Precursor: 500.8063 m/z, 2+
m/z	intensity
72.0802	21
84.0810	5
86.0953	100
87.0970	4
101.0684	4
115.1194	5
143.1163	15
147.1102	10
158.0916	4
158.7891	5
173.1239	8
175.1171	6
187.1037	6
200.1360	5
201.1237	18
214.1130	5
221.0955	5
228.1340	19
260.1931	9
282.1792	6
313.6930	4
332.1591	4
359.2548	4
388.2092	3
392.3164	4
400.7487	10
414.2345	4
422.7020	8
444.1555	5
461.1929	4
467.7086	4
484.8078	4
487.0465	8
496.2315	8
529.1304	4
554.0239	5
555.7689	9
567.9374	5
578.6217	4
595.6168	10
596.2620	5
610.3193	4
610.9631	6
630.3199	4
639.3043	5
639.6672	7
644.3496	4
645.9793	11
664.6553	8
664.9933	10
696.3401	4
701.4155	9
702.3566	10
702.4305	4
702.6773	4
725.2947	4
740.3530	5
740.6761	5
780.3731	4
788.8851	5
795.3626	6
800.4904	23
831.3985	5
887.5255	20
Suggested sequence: ISVNDLVIK
Estimated confidence: 98%
Lower-ranked matches: none close
Modified residues: none
Calculated mass: 999.5964 Da
Error: +1.6 ppm
Matched intensity: 44%
Cleavages seen: 6 of 8
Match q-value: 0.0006
Protein: Acetyltransferase component of pyruvate dehydrogenase complex (L484_003223, W9QG40)
Measured neutral mass: 999.598 Da
Order taken from the database: D5-V7
Fragment annotation: {"imm L/I": 86.10, "y(7)": 800.49, "imm V": 72.08, "y(8)": 887.53, "b(2)": 201.12, "y(7)++": 400.75, "y(1)": 147.11, "y(6)": 701.42, "y(2)": 260.19, "b(3)-H2O": 282.18, "imm K-NH3": 84.08, "imm L/I M+1": 87.10, "b(4)": 414.23}

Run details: Species of origin: Morus alba. Sample conditions: material: suspension culture cells; extract: total protein, phenol extraction, tryptic digest; treatment: control (unelicited); time: 72 h. The protease used was trypsin. For these measurements the instrument was 6550 iFunnel Q-TOF LC/MS and fragmentation was done by CID.